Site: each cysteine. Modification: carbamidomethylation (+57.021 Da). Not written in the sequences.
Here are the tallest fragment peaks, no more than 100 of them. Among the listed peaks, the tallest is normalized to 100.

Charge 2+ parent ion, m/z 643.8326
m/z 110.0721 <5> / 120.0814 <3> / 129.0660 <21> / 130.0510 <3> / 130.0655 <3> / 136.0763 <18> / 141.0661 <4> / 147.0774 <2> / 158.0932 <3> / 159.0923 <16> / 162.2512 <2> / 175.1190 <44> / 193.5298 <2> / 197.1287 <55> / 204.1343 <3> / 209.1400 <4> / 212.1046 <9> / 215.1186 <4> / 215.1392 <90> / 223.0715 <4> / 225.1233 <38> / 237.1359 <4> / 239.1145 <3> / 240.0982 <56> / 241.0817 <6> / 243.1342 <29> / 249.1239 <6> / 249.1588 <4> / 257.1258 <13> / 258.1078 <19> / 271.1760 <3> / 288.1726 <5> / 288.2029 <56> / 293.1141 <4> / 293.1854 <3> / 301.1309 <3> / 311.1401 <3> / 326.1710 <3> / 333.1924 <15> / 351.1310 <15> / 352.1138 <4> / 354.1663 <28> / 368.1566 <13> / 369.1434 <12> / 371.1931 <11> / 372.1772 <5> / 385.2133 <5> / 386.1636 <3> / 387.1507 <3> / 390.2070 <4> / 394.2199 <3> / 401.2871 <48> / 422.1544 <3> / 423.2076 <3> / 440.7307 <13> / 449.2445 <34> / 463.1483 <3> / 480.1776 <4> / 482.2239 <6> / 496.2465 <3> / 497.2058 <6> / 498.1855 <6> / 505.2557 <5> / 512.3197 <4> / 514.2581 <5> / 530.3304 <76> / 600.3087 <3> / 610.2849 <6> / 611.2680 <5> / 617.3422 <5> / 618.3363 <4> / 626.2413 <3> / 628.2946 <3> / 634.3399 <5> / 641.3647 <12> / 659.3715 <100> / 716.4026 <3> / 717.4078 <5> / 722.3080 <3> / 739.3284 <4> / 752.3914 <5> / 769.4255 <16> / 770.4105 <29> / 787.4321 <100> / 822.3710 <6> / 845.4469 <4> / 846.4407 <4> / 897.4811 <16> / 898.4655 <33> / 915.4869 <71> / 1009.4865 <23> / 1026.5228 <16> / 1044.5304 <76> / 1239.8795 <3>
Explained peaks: 175.1190 [y1 +R] | 288.2029 [y2 +L] | 401.2871 [y3 +I] | 530.3304 [y4 +E] | 659.3715 [y5 +E] | 787.4321 [y6 +Q] | 394.2199 [y6^2] | 915.4869 [y7 +Q] | 1044.5304 [y8 +E] | 243.1342 [b2 +Q(deam)L] | 372.1772 [b3 +E] | 628.2946 [b5 +QQ] | 158.0932 [y1-NH3] | 271.1760 [y2-NH3] | 512.3197 [y4-H2O] | 641.3647 [y5-H2O] | 769.4255 [y6-H2O] | 770.4105 [y6-NH3] | 385.2133 [y6-H2O^2] | 897.4811 [y7-H2O] | 898.4655 [y7-NH3] | 449.2445 [y7-H2O^2] | 1026.5228 [y8-H2O] | 514.2581 [y8-NH3^2] | 225.1233 [b2-H2O] | 354.1663 [b3-H2O] | 482.2239 [b4-H2O] | 610.2849 [b5-H2O] | 611.2680 [b5-NH3] | 739.3284 [b6-H2O] | 215.1392 [a2] | 240.0982 [EQ-H2O internal] | 257.1258 [QQ internal] | 258.1078 [EQ internal] | 369.1434 [QEE-H2O internal] | 371.1931 [LEQ internal] | 387.1507 [QEE internal]
Interpretation: Q(deam)LEQQEEILR [0.99]
Mods: deamidation on Q1; Chemical formula: C54H91N15O21; Monoisotopic mass: 1285.6514 Da; Cleavages seen: 8 of 9; Protein match: Endoplasmic reticulum lectin 1 (ERLEC1, Q96DZ1); Position in protein: 276-285; Organism: Homo sapiens; Measured neutral mass: 1285.651 Da; Residues whose order the peaks leave open: Q1-L2

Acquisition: This sample is of Homo sapiens origin. Protein digestion was performed with trypsin. Fragmentation mode: HCD.